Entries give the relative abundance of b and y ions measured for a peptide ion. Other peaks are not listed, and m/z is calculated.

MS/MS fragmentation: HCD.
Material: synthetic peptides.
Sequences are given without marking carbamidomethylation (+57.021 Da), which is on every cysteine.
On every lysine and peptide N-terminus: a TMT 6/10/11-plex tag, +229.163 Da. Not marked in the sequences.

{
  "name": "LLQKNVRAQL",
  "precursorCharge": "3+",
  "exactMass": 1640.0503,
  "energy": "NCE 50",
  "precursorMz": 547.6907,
  "mzs": [132.102,260.160,331.198,343.254,456.338,471.331,487.299,528.352,577.887,584.397,593.367,649.909,700.410,1057.668],
  "intensities": [13,3,2,100,62,49,10,57,13,32,9,8,12,3],
  "ion": ["y1","y2","y3","b1","b2","b4(2+)","y4","b5(2+)","b6(2+)","b3","y8(2+)","y9(2+)","y6","y7"]
}

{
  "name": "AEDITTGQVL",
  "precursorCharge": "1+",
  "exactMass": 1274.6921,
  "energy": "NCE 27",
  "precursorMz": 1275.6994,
  "mzs": [301.207,430.250,545.277,658.361,731.430,759.409,860.456,917.478,1045.536,1144.605],
  "intensities": [7,12,57,44,2,41,34,23,73,100],
  "ion": ["b1","b2","b3","b4","y7","b5","b6","b7","b8","b9"]
}

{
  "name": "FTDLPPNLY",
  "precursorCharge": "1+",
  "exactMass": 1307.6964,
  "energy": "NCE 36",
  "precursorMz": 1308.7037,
  "mzs": [377.239,478.286,506.261,593.313,603.314,706.397,803.450,1014.546],
  "intensities": [9,5,5,100,19,15,5,1],
  "ion": ["b1","b2","y4","b3","y5","b4","b5","b7"]
}

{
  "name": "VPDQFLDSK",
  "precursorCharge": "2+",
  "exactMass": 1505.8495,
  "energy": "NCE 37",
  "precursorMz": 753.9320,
  "mzs": [329.239,376.276,426.291,463.308,541.318,578.335,589.816,669.377,691.419,816.445,838.487,929.529,966.546,1044.556,1081.573,1131.588,1178.625],
  "intensities": [100,17,1,92,35,32,3,8,23,6,16,3,19,13,7,2,70],
  "ion": ["b1","y1","b2","y2","b3","y3","y8(2+)","b4","y4","b5","y5","b6","y6","b7","y7","b8","y8"]
}

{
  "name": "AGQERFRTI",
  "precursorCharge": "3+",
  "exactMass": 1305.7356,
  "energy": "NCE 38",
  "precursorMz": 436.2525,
  "mzs": [120.081,132.102,233.150,301.207,346.714,358.229,386.219,389.251,411.235,459.753,486.287,503.775,536.319,615.330],
  "intensities": [21,18,15,48,9,100,27,18,6,18,48,9,45,24],
  "ion": ["immonium F","y1","y2","b1","y5(2+)","b2","b5(2+)","y3","y6(2+)","b6(2+)","b3","y8(2+)","y4","b4"]
}

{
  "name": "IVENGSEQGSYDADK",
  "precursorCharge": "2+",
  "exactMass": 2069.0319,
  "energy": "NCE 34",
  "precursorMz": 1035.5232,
  "mzs": [343.254,376.276,442.323,491.303,562.340,571.365,677.367,685.408,742.430,829.462,840.430,927.462,958.504,984.484,1086.563,1112.542,1143.584,1230.616,1241.585,1328.617,1385.638,1393.680,1499.681,1508.707,1579.744,1628.724,1694.771,1727.792],
  "intensities": [59,100,39,15,61,31,16,18,9,11,9,8,20,23,13,10,6,6,5,5,9,3,10,19,1,7,11,6],
  "ion": ["b1","y1","b2","y2","y3","b3","y4","b4","b5","b6","y5","y6","b7","y7","b8","y8","b9","b10","y9","y10","y11","b11","y12","b12","b13","y13","b14","y14"]
}